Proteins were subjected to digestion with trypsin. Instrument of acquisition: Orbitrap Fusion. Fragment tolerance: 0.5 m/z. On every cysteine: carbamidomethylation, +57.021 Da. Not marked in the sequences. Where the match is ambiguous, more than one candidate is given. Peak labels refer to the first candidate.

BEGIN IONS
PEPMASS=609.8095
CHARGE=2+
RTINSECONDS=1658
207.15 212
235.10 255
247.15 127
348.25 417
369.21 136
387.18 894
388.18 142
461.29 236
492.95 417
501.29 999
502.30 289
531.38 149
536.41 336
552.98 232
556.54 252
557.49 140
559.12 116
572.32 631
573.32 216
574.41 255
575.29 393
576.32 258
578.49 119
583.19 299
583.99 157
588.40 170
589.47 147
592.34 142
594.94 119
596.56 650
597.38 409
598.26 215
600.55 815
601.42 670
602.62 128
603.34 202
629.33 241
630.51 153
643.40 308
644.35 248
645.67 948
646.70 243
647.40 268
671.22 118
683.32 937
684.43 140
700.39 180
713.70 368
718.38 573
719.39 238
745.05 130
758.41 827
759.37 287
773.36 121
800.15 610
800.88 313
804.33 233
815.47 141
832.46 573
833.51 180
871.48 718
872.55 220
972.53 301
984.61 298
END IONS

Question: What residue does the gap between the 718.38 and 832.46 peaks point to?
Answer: The spacing of 114.08 matches asparagine (N), whose residue mass is 114.04.

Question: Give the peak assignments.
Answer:
- 387.18: y3
- 501.29: y4
- 572.32: y5
- 643.40: y6
- 758.41: y7
- 871.48: y8
- 984.61: y9
- 492.95: y9++
- 235.10: b2
- 348.25: b3
- 461.29: b4
- 647.40: b6
- 718.38: b7
- 832.46: b8
- 369.21: y3-H2O
- 629.33: b6-H2O
- 700.39: b7-H2O
- 815.47: b8-NH3
- 207.15: a2
- 600.55: prec-H2O++
- 388.18: y3 isotope
- 502.30: y4 isotope
- 573.32: y5 isotope
- 719.39: b7 isotope
- 759.37: y7 isotope
- 833.51: b8 isotope
- 872.55: y8 isotope

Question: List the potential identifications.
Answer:
#1 SFILDAANPDR [99%]

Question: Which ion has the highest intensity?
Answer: mz=501.29; ion=y4; description=the last 4 residues (NPDR), charge 1+

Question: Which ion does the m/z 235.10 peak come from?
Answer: The m/z 235.10 peak is b2, meaning the first 2 residues (SF), charge 1+.

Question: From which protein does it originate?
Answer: Trimethylamine methyltransferase (MTTB) (B2M23_12890, A0AAC9QVA7), residues 69 to 79; it is shared, with other genes numbering 2.

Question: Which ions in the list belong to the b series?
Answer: b2, b3, b4, b6, b7 and b8.